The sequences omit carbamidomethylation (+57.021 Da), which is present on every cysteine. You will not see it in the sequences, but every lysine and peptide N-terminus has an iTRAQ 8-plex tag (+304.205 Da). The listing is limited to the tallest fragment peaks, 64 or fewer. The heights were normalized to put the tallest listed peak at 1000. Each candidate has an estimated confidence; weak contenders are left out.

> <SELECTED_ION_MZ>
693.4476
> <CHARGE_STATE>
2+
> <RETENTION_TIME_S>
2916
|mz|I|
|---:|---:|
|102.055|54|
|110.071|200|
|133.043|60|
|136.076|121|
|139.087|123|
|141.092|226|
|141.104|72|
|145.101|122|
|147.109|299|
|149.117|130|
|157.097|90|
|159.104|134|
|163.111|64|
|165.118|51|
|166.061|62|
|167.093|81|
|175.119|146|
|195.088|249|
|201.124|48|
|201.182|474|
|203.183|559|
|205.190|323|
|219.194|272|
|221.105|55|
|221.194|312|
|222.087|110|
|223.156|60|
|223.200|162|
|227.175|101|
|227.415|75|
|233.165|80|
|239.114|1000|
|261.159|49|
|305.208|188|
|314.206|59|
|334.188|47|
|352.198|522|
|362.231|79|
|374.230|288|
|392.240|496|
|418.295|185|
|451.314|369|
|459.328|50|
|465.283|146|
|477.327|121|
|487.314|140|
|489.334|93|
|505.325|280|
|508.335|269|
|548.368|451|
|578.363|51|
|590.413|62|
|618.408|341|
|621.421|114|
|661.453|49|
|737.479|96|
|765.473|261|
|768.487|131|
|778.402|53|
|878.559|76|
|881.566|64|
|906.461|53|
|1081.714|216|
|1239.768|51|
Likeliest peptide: SILFLGK [low]; alternatively SIIFLGK [low]
These differ only by I and L, which have the same mass.
Observed mass: 1384.881 Da
Marked peaks (best match):
intact tag 305.21
b1 392.24
y1 451.31
a2 477.33
b2-H2O 487.31
b2 505.33
y2 508.34
a3 590.41
b3 618.41
y3 621.42
a4 737.48
b4 765.47
y4 768.49
b5 878.56
y5 881.57

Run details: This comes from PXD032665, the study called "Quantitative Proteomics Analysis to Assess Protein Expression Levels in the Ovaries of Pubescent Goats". organism=Capra hircus. Recorded for this sample: strain: Anhui white goat; material: ovary; itraq mix: prepubertal and pubertal ovaries. enzyme=trypsin. For these measurements the instrument was Q Exactive HF.